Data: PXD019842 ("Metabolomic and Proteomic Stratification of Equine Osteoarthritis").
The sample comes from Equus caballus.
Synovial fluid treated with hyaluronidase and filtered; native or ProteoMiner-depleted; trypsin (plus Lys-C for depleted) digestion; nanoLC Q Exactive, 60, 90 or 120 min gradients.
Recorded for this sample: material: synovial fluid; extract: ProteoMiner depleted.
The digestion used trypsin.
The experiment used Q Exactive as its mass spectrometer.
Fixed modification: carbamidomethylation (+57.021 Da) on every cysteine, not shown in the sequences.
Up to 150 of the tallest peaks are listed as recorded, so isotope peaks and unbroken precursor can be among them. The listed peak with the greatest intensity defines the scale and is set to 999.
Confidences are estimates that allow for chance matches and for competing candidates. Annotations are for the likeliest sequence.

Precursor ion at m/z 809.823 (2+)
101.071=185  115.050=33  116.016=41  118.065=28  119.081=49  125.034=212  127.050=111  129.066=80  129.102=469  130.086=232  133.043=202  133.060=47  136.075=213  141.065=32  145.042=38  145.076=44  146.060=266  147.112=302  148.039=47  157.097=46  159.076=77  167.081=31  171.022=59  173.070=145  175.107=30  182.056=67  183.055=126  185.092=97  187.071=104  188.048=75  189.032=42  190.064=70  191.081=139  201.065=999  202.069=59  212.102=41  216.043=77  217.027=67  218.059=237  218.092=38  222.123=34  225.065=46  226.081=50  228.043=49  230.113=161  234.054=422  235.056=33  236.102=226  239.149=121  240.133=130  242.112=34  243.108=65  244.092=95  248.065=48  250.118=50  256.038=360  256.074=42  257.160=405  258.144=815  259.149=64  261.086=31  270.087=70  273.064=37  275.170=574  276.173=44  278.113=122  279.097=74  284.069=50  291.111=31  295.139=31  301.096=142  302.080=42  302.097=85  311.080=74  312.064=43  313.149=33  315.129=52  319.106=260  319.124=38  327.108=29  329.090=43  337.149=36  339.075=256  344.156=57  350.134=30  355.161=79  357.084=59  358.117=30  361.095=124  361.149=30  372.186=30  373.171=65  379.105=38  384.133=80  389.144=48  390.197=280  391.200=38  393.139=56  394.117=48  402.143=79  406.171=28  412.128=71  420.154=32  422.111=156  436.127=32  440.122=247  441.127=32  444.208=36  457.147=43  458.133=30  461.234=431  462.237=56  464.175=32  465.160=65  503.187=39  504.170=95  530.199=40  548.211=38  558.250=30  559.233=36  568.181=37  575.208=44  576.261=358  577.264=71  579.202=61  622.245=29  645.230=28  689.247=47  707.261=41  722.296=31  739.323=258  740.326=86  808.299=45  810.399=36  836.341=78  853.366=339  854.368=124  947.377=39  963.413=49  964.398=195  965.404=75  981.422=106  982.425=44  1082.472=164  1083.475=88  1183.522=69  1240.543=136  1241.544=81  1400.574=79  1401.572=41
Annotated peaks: 258.144 y2-NH3, 275.170 y2, 129.102 y1-H2O, 461.234 y4, 257.160 y2-H2O, 576.261 y5, 853.366 y7, 147.112 y1, 390.197 y3, 319.106 internal CGT, 739.323 y6, 130.086 y1-NH3, 136.075 immonium Y, 133.043 immonium C(cam), 964.398 y8-NH3, 101.071 immonium Q, 1082.472 y9, 301.096 internal CGT-H2O, 191.081 a1, 1240.543 y11, 361.095 b2-H2O, 854.368 y7 M+1, 981.422 y8, 1083.475 y9 M+1, 740.326 y6 M+1, 302.097 internal DAD, 1241.544 y11 M+1, 1400.574 y12, 836.341 y7-NH3, 965.404 y8-NH3 M+1, 577.264 y5 M+1, 1183.522 y10, 465.160 internal YDAD, 373.171 y3-NH3, 259.149 y2-NH3 M+1, 344.156 internal TQN, 462.237 y4 M+1, 393.139 internal NYD, 315.129 internal ADQ, 963.413 y8-H2O, 982.425 y8 M+1, 276.173 y2 M+1, 1401.572 y12 M+1, 391.200 y3 M+1, 379.105 b2, 444.208 y4-NH3, 559.233 y5-NH3, 420.154 internal CGTT, 436.127 b3, 464.175 internal NYDA, 722.296 y6-NH3, 372.186 y3-H2O, 558.250 y5-H2O, 350.134 internal YDA, 406.171 internal QNY
Possible identities:
1. W(diox)CGTTQNYDADQK | probable
Modified residues: dioxidation on W1
Formula: C66H95N19O27S
Share of listed intensity explained: 50%
Cleavages seen: 12 of 12
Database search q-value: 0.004
Source protein: Fibronectin (FN1, Q28377)
Species: Equus caballus